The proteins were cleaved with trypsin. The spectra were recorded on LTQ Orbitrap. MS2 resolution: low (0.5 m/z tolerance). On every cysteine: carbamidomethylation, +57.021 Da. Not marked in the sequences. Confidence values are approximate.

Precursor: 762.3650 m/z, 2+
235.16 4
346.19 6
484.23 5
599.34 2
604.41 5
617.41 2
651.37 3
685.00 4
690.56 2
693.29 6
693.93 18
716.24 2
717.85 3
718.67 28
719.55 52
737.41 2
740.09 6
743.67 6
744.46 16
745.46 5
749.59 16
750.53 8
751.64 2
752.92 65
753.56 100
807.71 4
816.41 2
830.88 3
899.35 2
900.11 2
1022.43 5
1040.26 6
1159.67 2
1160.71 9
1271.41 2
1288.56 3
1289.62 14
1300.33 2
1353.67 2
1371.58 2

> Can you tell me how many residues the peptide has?
The peptide has 14 residues.

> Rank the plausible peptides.
HPESNTAGMDIFAK[Label:13C(6)]
Match probability: 0.99
Lower-ranked matches: -

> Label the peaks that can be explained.
- y4, 484.23
- y5, 599.34
- y11, 1160.71
- y12, 1289.62
- y13(2+), 693.93
- b2, 235.16
- b7, 737.41
- b10, 1040.26
- b13, 1371.58
- y12-H2O, 1271.41
- y13-H2O(2+), 685.00
- b3-H2O, 346.19
- b10-H2O, 1022.43
- b13-H2O, 1353.67
- parent-H2O(2+), 753.56

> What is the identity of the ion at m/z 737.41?
That's b7 at m/z 737.41, in other words the first 7 residues (HPESNTA), charge 1+.